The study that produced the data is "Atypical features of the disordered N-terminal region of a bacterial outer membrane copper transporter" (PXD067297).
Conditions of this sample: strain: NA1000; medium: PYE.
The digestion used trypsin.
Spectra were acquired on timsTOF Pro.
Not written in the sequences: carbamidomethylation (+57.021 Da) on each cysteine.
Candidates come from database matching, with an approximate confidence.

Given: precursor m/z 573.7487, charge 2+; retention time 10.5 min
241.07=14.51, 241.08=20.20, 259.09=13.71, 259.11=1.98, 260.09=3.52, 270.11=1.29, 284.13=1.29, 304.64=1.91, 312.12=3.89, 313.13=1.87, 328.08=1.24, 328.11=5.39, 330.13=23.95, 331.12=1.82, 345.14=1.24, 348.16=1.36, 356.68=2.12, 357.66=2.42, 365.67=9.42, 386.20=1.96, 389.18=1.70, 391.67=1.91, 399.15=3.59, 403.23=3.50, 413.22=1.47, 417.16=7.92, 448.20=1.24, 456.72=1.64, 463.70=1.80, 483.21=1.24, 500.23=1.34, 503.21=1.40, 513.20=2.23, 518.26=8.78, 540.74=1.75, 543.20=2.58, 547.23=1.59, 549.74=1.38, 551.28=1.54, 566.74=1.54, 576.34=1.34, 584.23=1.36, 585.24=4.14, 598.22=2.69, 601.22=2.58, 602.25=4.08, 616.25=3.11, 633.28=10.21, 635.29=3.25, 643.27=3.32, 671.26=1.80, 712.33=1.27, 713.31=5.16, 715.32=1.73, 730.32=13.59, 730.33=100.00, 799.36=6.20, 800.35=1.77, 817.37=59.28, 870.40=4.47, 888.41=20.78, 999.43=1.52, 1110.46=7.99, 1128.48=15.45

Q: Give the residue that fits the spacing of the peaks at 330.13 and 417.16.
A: The separation is 87.03, consistent with serine (S) at residue mass 87.03.

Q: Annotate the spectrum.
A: 241.08 is b2-18; 259.09 is b2; 312.12 is b3-18; 328.11 is internal PDD; 330.13 is b3; 365.67 is y7^2; 386.20 is y4-17; 399.15 is b4-18; 403.23 is y4; 417.16 is b4; 500.23 is y10-18^2; 513.20 is internal PDDQG; 518.26 is y5; 584.23 is internal PDDQGA; 616.25 is y6-17; 633.28 is y6; 712.33 is y7-18; 713.31 is y7-17; 730.33 is y7; 799.36 is y8-18; 817.37 is y8; 870.40 is y9-18; 888.41 is y9; 999.43 is y10-18

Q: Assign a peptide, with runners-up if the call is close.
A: (ac)-SEASPDDQGAK
Certainty: 0.99
Close rivals: none in contention